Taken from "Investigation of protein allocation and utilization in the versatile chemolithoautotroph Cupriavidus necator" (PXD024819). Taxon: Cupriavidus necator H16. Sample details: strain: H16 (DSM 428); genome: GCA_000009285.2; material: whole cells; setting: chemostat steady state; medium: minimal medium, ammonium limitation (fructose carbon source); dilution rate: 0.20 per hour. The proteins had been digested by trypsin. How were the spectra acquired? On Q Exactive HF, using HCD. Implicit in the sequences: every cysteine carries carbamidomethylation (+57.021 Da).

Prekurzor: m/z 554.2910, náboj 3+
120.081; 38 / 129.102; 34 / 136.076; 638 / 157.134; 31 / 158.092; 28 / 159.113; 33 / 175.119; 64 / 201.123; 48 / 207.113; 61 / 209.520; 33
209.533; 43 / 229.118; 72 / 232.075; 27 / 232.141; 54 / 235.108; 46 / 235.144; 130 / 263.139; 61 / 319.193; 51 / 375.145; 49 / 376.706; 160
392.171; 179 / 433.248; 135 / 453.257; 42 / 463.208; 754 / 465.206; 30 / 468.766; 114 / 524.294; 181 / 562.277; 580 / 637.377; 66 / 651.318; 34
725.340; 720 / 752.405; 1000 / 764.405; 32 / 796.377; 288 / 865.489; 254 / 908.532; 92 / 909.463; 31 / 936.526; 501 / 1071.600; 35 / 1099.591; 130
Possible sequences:
* RPGAAALDLAYVACGR (0.99)
Monoisotopic mass: 1659.8515 Da
Organism: Cupriavidus necator
Interpreted peaks:
y1+: 175.12
y2+: 232.14
y3+: 392.17
y4+: 463.21
y5+: 562.28
y6+: 725.34
y7+: 796.38
y8+: 909.46
b5+: 453.26
b6+: 524.29
b7+: 637.38
b7++: 319.19
b8+: 752.41
b8++: 376.71
b9+: 865.49
b9++: 433.25
b10+: 936.53
b10++: 468.77
b11+: 1099.59
y1-NH3+: 158.09
y3-NH3+: 375.15
a10+: 908.53
a11+: 1071.60
internal-LD-CO: 201.12
internal-AY-CO: 207.11
internal-LD: 229.12
internal-AC: 232.08
internal-AY: 235.11
internal-YV-CO: 235.14
internal-YV: 263.14
immonium Y: 136.08